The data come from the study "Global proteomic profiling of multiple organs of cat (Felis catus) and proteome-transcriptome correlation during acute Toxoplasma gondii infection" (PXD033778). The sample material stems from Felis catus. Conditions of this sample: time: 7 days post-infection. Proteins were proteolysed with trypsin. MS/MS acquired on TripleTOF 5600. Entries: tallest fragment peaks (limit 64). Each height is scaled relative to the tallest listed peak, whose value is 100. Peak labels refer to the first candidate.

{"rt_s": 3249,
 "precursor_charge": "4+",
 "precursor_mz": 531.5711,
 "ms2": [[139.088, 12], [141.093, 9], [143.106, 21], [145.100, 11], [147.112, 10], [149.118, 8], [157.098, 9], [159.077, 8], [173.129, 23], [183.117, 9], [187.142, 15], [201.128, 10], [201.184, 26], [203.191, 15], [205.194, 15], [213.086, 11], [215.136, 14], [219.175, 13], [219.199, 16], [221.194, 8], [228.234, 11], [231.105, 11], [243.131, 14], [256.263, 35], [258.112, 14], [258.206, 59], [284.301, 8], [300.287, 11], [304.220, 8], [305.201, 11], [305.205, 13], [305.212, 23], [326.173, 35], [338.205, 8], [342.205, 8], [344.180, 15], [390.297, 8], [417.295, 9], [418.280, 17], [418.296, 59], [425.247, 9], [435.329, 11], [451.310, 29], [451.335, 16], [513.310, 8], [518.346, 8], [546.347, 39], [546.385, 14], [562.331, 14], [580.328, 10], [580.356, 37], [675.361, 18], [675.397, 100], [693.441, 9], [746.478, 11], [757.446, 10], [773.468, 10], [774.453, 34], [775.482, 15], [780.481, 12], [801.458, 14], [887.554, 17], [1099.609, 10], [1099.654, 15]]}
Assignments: 451.310 = y1 +K(+304.21), 580.356 = y2 +E, 693.441 = y3 +L, 780.481 = y4 +S, 418.296 = b1 +(+304.21)-L, 546.347 = b2 +Q, 675.397 = b3 +E, 774.453 = b4 +V, 887.554 = b5 +I, 757.446 = b4-17, 1099.609 = b7-18, 390.297 = a1, 344.180 = int. IET, 305.212 = intact tag
Assignment: (+304.21)-LQEVIETLLSLEK(+304.21) [very high, 99%]
Molecular formula: C82[13C]14H167N21[15N]2O29
Calculated mass: 2122.2710 Da
Share of listed intensity explained: 36%
Backbone bonds with an ion: 9 of 12
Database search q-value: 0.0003
Source protein: PCI domain-containing protein (PSMD12, A0ABI8A307)
Organism: Felis catus
Order not shown by the fragments: E6-L9